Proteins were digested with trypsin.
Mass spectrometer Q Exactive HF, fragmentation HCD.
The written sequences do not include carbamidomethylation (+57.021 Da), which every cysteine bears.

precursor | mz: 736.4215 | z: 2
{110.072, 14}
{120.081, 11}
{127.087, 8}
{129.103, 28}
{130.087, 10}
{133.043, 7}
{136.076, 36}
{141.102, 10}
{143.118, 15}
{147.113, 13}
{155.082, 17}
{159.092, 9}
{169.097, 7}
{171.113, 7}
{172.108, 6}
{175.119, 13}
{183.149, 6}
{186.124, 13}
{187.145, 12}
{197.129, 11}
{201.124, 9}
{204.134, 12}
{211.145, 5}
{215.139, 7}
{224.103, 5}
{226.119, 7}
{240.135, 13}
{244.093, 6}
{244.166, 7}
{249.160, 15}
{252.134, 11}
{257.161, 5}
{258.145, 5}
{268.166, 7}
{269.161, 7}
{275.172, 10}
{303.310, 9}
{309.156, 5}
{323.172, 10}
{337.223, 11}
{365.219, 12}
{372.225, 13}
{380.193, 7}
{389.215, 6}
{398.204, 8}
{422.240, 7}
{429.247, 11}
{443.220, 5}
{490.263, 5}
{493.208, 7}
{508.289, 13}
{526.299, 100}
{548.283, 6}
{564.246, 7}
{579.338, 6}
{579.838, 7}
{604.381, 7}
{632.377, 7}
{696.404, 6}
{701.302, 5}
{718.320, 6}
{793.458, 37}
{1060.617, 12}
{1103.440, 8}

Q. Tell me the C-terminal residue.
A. K, that is, lysine.

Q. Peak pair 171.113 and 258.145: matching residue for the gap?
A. Subtraction gives 87.032, which matches the residue mass of serine (S) (87.032).

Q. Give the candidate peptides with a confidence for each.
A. GLSGPPGLPGIPGPAGK, probability 99%

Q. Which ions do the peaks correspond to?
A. 526.299 = y6; 793.458 = y9; 129.103 = y1-H2O; 143.118 = a2; 186.124 = y2-H2O; 147.113 = y1; 240.135 = b3-H2O; 372.225 = y4; 1060.617 = y12; 365.219 = int PPGL; 204.134 = y2; 252.134 = int GPP; 429.247 = y5; 275.172 = y3; 323.172 = int PGPA; 130.087 = y1-NH3; 171.113 = b2; 268.166 = int PGL; 226.119 = int GPA; 422.240 = int PGLPG; 380.193 = int PGPAG; 579.838 = y13++ M+1; 548.283 = b7-H2O; 579.338 = y13++; 696.404 = y8; 309.156 = int GPPG; 257.161 = y3-H2O; 258.145 = b3

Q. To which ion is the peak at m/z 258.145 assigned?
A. m/z 258.145 is b3: the first 3 residues (GLS), charge 1+.

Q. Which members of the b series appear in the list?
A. b2 and b3.

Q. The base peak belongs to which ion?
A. m/z 526.299: y6, the last 6 residues (PGPAGK), charge 1+.

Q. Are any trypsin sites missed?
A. Zero.